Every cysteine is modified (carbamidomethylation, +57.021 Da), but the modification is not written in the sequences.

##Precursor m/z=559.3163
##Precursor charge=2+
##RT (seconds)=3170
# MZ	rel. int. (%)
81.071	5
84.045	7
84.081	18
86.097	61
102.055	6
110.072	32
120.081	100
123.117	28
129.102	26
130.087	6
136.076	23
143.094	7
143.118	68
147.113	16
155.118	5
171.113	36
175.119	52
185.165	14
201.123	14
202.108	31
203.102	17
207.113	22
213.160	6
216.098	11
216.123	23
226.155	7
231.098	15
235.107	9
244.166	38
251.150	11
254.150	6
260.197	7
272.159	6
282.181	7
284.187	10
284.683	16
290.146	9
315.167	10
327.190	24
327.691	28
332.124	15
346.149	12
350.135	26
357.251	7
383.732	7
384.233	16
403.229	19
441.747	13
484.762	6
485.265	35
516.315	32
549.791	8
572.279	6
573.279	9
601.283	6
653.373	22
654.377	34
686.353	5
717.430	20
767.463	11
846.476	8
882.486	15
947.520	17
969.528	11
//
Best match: AVTEGGVFLPK (99%)
Chemical formula: C52H84N12O15
Monoisotopic mass: 1116.6179 Da
Precursor error: +0.1 ppm
Intensity explained: 38%
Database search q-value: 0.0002
Ion assignments: 147.113 y1 +K; 244.166 y2 +P; 357.251 y3 +L; 717.430 y7; 846.476 y8 +E; 947.520 y9 +T; 171.113 b2 +AV; 272.159 b3 +T; 129.102 y1-H2O; 130.087 y1-NH3; 226.155 y2-H2O; 254.150 b3-H2O; 143.118 a2; 84.045 Imm-E-H2O; 84.081 Imm-K-NH3; 86.097 Imm-L/I; 102.055 Imm-E; 120.081 Imm-F
Probable co-eluting peptide: FSDLHLLDR (2+), giving 175.119 y1; 235.107 b2; 290.146 y2; 350.135 b3; 403.229 y3; 516.315 y4; 653.373 y5

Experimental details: Taxonomy: Ectocarpus siliculosus. Protein digestion was performed with trypsin. The instrument was Q Exactive HF-X, and the fragmentation method was HCD.